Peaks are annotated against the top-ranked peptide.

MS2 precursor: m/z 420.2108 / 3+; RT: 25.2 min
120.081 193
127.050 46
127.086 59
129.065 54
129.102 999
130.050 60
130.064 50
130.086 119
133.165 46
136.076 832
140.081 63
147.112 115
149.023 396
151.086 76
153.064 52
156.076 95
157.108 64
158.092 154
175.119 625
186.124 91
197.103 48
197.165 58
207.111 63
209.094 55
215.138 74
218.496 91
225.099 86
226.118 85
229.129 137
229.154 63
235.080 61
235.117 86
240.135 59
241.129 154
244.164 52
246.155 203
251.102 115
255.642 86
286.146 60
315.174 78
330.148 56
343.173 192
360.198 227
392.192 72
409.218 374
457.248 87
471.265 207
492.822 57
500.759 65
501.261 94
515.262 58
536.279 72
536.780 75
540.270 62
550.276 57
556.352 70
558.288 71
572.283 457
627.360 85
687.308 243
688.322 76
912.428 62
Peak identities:
- y1, 175.119
- y2, 246.155
- y3, 409.218
- y4, 572.283
- y5, 687.308
- b2, 286.146
- b3, 343.173
- b4, 471.265
- y1-H2O, 157.108
- y1-NH3, 158.092
- y2-NH3, 229.129
- y3-NH3, 392.192
- a3, 315.174
- int(GK), 186.124
- Y immonium, 136.076
Top candidate: REGKTDYYAR
Chance of being right: 0.99
Could also be: none in contention
Mods: none
Chemical formula: C54H83N17O18
Theoretical neutral mass: 1257.6102 Da
Precursor mass error: +0.3 ppm
Backbone bonds with an ion: 8 of 9
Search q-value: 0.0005
Order not fixed by the main ion series: R1-E2

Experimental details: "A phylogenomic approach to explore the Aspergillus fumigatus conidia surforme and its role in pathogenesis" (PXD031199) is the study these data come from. Experimental condition: material: conidial surface peptides (trypsin shaving); medium: potato dextrose agar. The enzyme used for digestion was trypsin. Instrument of acquisition: Q Exactive HF.